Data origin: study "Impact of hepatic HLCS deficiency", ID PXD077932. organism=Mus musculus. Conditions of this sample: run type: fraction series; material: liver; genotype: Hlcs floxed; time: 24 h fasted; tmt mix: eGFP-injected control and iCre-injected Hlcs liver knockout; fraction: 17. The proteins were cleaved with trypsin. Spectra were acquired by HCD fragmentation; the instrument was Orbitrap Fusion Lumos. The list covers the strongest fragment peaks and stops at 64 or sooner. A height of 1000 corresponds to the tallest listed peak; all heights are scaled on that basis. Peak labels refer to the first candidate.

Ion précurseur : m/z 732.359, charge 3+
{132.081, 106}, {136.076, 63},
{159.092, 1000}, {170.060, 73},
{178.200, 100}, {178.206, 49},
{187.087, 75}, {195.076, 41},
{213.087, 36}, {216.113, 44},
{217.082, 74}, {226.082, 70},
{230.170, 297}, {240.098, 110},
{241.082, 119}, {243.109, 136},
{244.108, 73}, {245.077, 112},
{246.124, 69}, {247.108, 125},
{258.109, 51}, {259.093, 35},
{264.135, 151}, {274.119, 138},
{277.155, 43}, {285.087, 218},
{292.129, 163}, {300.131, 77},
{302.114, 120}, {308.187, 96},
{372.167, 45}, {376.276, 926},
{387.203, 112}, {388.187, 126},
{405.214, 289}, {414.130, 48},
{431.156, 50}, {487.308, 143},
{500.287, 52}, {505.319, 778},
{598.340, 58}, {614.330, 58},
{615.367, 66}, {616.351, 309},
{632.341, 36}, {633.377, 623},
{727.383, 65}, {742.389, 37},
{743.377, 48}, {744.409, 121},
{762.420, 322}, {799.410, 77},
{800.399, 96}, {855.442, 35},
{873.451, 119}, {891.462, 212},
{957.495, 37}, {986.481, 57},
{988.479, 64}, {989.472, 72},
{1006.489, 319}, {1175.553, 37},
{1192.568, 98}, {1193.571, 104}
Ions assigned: 376.276: y1 +K[+229.1629], 505.319: y2 +E, 633.377: y3 +Q, 762.420: y4 +E, 891.462: y5 +E, 1006.489: y6 +D, 1192.568: y7 +W, 292.129: b2 +QY, 405.214: b3 +L, 632.341: b5 +LN, 487.308: y2-H2O, 615.367: y3-H2O, 616.351: y3-NH3, 308.187: y3-H2O^2+, 744.409: y4-H2O, 873.451: y5-H2O, 988.479: y6-H2O, 989.472: y6-NH3, 1175.553: y7-NH3, 274.119: b2-H2O, 387.203: b3-H2O, 388.187: b3-NH3, 500.287: b4-H2O, 614.330: b5-H2O, 742.389: b6-H2O, 743.377: b6-NH3, 799.410: b7-H2O, 800.399: b7-NH3, 986.481: b8-NH3, 264.135: a2, 216.113: internal-GW-CO, 217.082: internal-DE-CO, 240.098: internal-EQ-H2O, 241.082: internal-EE-H2O, 243.109: internal-NQ, 244.108: internal-GW, 245.077: internal-DE, 258.109: internal-EQ, 259.093: internal-EE, 277.155: internal-YL, 300.131: internal-NQG, 302.114: internal-WD, 372.167: internal-QGW, 431.156: internal-WDE, 136.076: imm. Y, 159.092: imm. W, 230.170: intact tag, 1193.571: y7 iso1
Best hit: QYLLNQGWWDEEQEK[+229.1629] (secure, 99%)
PTMs: a TMT 6/10/11-plex tag on K15; Formula: C97[13C]4H144N23[15N]O31; Monoisotopic mass: 2194.0534 Da; Intensity explained: 87%; Bonds covered: 10 of 14; From protein: 2-oxoisovalerate dehydrogenase subunit alpha, mitochondrial (Bckdha, P50136); Taxon: Mus musculus